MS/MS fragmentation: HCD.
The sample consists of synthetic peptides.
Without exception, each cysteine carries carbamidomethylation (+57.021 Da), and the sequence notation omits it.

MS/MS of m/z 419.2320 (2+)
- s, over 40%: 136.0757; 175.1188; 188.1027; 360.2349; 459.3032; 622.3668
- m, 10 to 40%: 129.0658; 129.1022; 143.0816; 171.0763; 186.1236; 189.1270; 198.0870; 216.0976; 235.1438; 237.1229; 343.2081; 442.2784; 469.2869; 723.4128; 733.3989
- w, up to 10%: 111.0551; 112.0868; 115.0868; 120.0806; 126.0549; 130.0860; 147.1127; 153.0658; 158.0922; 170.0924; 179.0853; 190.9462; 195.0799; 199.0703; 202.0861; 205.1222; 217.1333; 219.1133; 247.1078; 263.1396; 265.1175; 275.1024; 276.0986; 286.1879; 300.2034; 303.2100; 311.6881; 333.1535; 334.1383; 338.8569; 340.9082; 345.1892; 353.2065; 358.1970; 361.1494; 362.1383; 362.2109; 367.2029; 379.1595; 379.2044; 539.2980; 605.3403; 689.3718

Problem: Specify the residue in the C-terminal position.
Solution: Arginine [R].

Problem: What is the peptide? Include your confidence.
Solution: NTYVGKR
Confidence: 99%

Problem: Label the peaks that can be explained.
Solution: 175.1188 = y1, 303.2100 = y2, 360.2349 = y3, 459.3032 = y4, 622.3668 = y5, 311.6881 = y5^2, 723.4128 = y6, 362.2109 = y6^2, 216.0976 = b2, 379.1595 = b3, 158.0922 = y1-NH3, 286.1879 = y2-NH3, 343.2081 = y3-NH3, 442.2784 = y4-NH3, 605.3403 = y5-NH3, 353.2065 = y6-H2O^2, 198.0870 = b2-H2O, 199.0703 = b2-NH3, 361.1494 = b3-H2O, 362.1383 = b3-NH3, 188.1027 = a2, 186.1236 = GK internal, 235.1438 = YV-CO internal, 237.1229 = TY-CO internal, 247.1078 = TY-H2O internal, 263.1396 = YV internal, 265.1175 = TY internal, 112.0868 = R-NH3 immonium, 136.0757 = Y immonium

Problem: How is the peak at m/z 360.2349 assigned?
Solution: The ion observed at m/z 360.2349 is y3. It represents the last 3 residues (GKR), charge 1+.

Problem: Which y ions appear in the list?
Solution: y1, y2, y3, y4, y5 and y6.

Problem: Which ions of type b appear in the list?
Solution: b2 and b3.